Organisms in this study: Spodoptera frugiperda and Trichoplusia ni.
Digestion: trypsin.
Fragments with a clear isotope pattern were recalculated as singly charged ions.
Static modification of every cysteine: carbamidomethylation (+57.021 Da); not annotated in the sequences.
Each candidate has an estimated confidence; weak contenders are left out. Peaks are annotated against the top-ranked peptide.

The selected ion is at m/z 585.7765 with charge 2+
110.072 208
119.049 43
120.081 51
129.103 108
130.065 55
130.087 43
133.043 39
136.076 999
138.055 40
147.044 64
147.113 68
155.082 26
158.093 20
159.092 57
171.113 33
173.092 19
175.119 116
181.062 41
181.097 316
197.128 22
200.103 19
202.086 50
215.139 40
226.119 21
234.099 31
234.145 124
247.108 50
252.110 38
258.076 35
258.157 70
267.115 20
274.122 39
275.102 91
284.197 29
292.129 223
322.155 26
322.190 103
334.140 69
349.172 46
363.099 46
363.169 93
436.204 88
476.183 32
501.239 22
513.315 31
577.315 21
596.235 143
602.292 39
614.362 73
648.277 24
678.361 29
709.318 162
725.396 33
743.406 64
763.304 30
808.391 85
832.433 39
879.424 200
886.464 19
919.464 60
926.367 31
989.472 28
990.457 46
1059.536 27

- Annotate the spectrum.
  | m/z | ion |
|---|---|
| 147.113 | y1 +K |
| 234.145 | y2 +S |
| 349.172 | y3 +D |
| 436.204 | y4 +S |
| 596.235 | y5 +C |
| 709.318 | y6 +L |
| 808.391 | y7 +V |
| 879.424 | y8 +A |
| 292.129 | b2 +YQ |
| 363.169 | b3 +A |
| 129.103 | y1-H2O |
| 130.087 | y1-NH3 |
| 989.472 | y9-H2O |
| 990.457 | y9-NH3 |
| 274.122 | b2-H2O |
| 275.102 | b2-NH3 |
| 171.113 | internal-AV |
| 200.103 | internal-QA |
| 284.197 | internal-AVL |
| 363.099 | internal-CSD |
| 476.183 | internal-LCSD |
| 133.043 | immonium C(cam) |
| 136.076 | immonium Y |

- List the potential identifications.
  YQAVLCSDSK
Confidence in the match: near certain, 99%

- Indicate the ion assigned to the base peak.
  Identity of m/z 136.076: immonium Y - the immonium ion of tyrosine.

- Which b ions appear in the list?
  b2 and b3.

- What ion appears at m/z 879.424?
  At m/z 879.424 the ion is y8, which denotes the last 8 residues (AVLCSDSK), charge 1+.